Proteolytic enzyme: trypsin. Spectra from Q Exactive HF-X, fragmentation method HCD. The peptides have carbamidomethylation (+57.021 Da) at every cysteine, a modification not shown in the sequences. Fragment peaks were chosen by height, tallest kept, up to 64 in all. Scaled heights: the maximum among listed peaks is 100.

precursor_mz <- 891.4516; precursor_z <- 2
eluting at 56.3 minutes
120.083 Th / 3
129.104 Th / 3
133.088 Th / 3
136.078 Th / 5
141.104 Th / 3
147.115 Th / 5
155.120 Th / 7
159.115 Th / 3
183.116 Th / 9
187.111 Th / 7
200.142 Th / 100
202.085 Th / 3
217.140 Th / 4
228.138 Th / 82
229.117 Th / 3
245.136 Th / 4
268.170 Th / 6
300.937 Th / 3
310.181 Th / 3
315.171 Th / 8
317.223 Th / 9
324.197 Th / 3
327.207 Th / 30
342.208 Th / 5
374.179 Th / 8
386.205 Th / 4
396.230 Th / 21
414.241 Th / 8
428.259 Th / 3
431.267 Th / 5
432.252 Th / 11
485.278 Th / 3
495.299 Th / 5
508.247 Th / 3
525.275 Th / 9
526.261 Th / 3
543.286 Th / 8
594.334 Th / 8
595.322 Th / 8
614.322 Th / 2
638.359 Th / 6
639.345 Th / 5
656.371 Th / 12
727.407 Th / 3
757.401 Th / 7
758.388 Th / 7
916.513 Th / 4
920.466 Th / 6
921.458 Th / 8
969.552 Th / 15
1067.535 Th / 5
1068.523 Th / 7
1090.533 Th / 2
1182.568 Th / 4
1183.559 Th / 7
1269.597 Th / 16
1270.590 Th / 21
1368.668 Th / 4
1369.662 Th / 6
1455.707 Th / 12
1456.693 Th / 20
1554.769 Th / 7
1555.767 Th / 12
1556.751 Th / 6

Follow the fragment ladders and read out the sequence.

Precursor (2+) at m/z 891.4516: neutral mass 1780.889 Da.

The y series is read from the C-terminus and starts from water plus a proton (19.018):
y1 147.115: +128.097 = K
y3 317.223: +170.108 = a gap that fits A + V, or G + L/I (order open)
y4 431.267: +114.044 = N
y5 594.334: +163.067 = Y
y6 757.401: +163.067 = Y
y7 920.466: +163.065 = Y
y8 1067.535: +147.069 = F
y9 1182.568: +115.033 = D
y10 1269.597: +87.029 = S
y11 1368.668: +99.071 = V
y12 1455.707: +87.039 = S
y13 1554.769: +99.062 = V
Interval from the last y ion to the full peptide (MH+): 227.13 = a gap that fits A + R, or L/I + N, or Q + V (order open)

Beginning at a proton (1.007), read the b ions from the N-terminus:
b2 228.138: +227.131 = a gap that fits A + R, or L/I + N, or Q + V (order open)
b3 327.207: +99.069 = V
b4 414.241: +87.034 = S

These steps get as far as <gap 227.131>VSVSDFYYYN<gap 170.108>K, leaving the gaps open.

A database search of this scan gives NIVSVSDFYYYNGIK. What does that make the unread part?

NI accounts for the 227.131 gap (calc. 227.127).
GI accounts for the 170.108 gap (calc. 170.106).
Total: 1780.867 Da calculated, 1780.889 Da from the precursor.

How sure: 99%
Peak identities:
a2	200.14
b2	228.14
b3	327.21
y10 M+1	1270.59
b4-H2O	396.23
y10	1269.60
y13 M+1	1555.77
y12	1455.71
y3	317.22
b4	414.24
y5	594.33
int(VS)	187.11
y13	1554.77
y6	757.40
y7	920.47
y11 M+1	1369.66
y4	431.27
y1	147.12
b5-H2O	495.30
y8	1067.54
imm(Y)	136.08
y11	1368.67
y9	1182.57
imm(F)	120.08
y1-H2O	129.10
b3-NH3	310.18
int(VS-CO)	159.12